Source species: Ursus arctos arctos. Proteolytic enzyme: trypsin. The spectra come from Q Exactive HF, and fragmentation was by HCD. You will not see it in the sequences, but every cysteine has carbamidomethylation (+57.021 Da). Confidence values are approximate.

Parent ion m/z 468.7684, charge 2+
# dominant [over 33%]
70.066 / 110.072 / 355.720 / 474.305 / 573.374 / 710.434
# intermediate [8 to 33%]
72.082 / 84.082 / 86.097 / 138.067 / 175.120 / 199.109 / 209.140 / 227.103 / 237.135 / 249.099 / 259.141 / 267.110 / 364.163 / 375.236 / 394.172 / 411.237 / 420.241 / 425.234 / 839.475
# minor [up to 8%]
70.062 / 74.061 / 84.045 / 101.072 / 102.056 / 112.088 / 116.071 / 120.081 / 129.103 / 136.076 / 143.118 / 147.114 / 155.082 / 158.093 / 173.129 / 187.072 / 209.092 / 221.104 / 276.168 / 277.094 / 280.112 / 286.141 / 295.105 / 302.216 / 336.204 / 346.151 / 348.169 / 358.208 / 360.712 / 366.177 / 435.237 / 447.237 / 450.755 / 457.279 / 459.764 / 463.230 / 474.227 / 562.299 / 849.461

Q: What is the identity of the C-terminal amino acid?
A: R, that is, arginine.

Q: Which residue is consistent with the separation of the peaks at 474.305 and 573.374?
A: Spacing 99.069 -> valine (V), residue mass 99.068.

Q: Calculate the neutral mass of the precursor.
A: It comes to 935.522 Da, via (m/z − 1.00728) × 2.

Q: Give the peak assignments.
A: 175.120: y1; 276.168: y2; 375.236: y3; 474.305: y4; 573.374: y5; 710.434: y6; 355.720: y6^2+; 839.475: y7; 420.241: y7^2+; 227.103: b2; 364.163: b3; 463.230: b4; 562.299: b5; 158.093: y1-NH3; 259.141: y2-NH3; 358.208: y3-NH3; 457.279: y4-NH3; 411.237: y7-H2O^2+; 209.092: b2-H2O; 346.151: b3-H2O; 199.109: a2; 435.237: a4; 459.764: prec-H2O^2+; 209.140: int(HV-CO); 237.135: int(HV); 249.099: int(EH-H2O); 267.110: int(EH); 336.204: int(HVV); 348.169: int(EHV-H2O); 366.177: int(EHV); 70.066: immonium P; 72.082: immonium V; 74.061: immonium T; 84.045: immonium E-H2O; 102.056: immonium E; 110.072: immonium H; 112.088: immonium R-NH3

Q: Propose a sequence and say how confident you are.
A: PEHVVVTR (0.99)

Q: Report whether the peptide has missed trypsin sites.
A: None were missed.

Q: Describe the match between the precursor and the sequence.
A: The computed m/z is 468.7667; the error is therefore +3.6 ppm.